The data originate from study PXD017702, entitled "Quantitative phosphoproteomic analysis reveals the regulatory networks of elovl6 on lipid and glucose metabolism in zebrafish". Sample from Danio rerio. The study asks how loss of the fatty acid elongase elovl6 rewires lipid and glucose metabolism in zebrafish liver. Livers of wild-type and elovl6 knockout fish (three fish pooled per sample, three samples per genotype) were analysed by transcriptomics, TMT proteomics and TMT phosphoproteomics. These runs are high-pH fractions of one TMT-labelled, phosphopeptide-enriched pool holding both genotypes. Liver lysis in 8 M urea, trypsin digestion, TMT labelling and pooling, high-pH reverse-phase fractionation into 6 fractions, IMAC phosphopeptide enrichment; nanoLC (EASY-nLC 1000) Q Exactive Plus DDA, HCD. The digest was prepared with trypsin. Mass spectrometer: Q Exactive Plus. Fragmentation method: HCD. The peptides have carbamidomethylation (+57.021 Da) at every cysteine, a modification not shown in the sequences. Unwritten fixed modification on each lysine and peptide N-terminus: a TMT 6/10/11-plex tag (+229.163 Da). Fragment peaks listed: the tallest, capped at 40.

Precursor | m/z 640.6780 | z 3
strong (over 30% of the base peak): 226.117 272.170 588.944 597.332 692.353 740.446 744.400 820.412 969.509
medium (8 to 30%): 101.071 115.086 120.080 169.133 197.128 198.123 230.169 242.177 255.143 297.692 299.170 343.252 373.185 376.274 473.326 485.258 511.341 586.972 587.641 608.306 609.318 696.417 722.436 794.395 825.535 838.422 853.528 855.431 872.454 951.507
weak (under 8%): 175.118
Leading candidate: IS[Phospho]VTQIPQFPVEPR
Estimated confidence: 0.99
Alternatives: none
PTMs: phosphorylation on S2
Molecular formula: C82[13C]4H140N20[15N]O26P
Cleavages seen: 9 of 13
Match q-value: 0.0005
Taxon: Danio rerio
Order not shown by the fragments: S2-V3, T4-Q5, P10-E12
Ion assignments: y8 at 969.509, y5 at 597.332, internal PQ at 226.117, y2 at 272.170, y6 at 744.400, b5-H3PO4 at 740.446, b4-H2O at 692.353, b5-H2O at 820.412, b3-H3PO4 at 511.341, b5 at 838.422, b6 at 951.507, b6-H3PO4 at 853.528, imm(Q) at 101.071, tag ion at 230.169, y8 2+ at 485.258, internal PQ-CO at 198.123, internal PQF at 373.185, imm(F) at 120.080, y5 2+ at 299.170, y7 at 872.454, b1 at 343.252, y2-NH3 at 255.143, b3 at 609.318, internal PV at 197.128, internal PV-CO at 169.133, y7-NH3 at 855.431, y1 at 175.118